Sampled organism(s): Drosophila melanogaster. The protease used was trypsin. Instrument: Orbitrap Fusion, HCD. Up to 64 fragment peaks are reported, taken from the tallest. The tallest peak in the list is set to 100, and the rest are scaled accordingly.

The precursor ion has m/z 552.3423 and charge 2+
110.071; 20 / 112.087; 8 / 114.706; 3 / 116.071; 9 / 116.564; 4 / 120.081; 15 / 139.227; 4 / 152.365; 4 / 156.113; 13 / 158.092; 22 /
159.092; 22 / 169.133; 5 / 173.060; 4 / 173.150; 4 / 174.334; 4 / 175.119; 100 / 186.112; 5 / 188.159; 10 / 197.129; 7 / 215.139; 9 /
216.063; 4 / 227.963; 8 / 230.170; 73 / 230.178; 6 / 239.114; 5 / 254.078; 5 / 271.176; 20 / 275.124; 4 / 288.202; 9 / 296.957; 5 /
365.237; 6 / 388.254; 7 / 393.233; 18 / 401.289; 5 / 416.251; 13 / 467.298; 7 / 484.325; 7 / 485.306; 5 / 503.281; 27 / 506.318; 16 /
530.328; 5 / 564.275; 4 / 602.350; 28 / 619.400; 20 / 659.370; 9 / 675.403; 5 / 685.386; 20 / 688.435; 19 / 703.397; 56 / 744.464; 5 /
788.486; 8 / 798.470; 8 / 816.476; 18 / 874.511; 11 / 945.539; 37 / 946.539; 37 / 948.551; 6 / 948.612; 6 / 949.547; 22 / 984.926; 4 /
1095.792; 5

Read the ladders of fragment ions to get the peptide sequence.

Precursor m/z 552.3423, charge 2+, neutral mass 1102.670 Da.

The y ladder begins at 19.018 (water plus a proton) and is read from the C-terminus:
y1 175.119: +156.101 = R
y2 288.202: +113.083 = L/I
y3 401.289: +113.087 = L/I
y ion 688.435: +287.146 = perhaps M + R, or T + W (order unknown)
From the last y ion to the intact peptide (MH+): 415.24 = W with the terminal +229.16

The b series is read from the N-terminus and starts from a proton (1.007):
b1 416.251: +415.244 = W with the terminal +229.16
b2 503.281: +87.030 = S
b3 602.350: +99.069 = V
b4 703.397: +101.047 = T
b5 816.476: +113.079 = L/I
From the last b ion up to MH+ less water: 269.19 = perhaps L/I + R (order unknown)

Matched to [TMT6plex]-WSVTLLR, 1102.670 Da calc. Note that the steps do not separate L from I.

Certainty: very high, 99%
Fragment annotation: 112.087: imm R-NH3 | 158.092: y1-NH3 | 159.092: imm W | 175.119: y1 | 197.129: internal-TL-H2O | 215.139: internal-TL | 230.170: cleaved tag | 271.176: y2-NH3 | 288.202: y2 | 388.254: a1 | 401.289: y3 | 416.251: b1 | 484.325: y4-H2O | 485.306: y4-NH3 | 503.281: b2 | 602.350: b3 | 675.403: a4 | 685.386: b4-H2O | 688.435: y6 | 703.397: b4 | 788.486: a5 | 798.470: b5-H2O | 816.476: b5